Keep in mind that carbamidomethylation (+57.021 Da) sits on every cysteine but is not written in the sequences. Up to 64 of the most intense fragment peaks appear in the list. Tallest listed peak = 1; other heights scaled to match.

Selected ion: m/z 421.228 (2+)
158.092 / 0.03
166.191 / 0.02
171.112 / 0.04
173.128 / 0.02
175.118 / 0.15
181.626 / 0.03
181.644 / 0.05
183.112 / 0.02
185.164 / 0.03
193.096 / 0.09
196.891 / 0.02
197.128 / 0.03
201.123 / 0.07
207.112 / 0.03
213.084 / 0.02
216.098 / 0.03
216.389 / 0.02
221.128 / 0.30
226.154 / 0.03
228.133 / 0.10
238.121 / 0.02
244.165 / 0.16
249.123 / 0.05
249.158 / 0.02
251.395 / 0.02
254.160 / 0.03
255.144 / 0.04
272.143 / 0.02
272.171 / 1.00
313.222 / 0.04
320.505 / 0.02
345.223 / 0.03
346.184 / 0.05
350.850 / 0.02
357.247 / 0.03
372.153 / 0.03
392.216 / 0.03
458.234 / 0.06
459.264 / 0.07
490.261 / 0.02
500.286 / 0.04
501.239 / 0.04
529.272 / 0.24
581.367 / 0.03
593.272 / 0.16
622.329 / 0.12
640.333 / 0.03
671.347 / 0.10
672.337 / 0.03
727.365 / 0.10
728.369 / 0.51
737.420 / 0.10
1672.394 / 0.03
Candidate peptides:
1. IGGLNDPR - high
Calculated mass: 840.4454 Da | Intensity explained: 47% | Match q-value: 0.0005 | Source protein: DNA-directed RNA polymerase II subunit RPB1 (RPO21, P04050) | Observed mass: 840.441 Da | Order taken from the database: N5-D6
Ions assigned: 158.09: y1-NH3+; 171.11: b2+; 175.12: y1+; 213.08: DP internal; 228.13: b3+; 254.16: y2-H2O+; 255.14: y2-NH3+; 272.17: y2+; 501.24: y4+; 671.35: y6+; 728.37: y7+

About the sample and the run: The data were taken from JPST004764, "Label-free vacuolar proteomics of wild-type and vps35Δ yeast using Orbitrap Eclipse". Biological source: Saccharomyces cerevisiae. Recorded for this sample: strain: BY4741; material: isolated vacuoles; genotype: wild type; time: stationary phase. Proteins were proteolysed with trypsin. Acquisition details: instrument Orbitrap Eclipse, fragmentation HCD.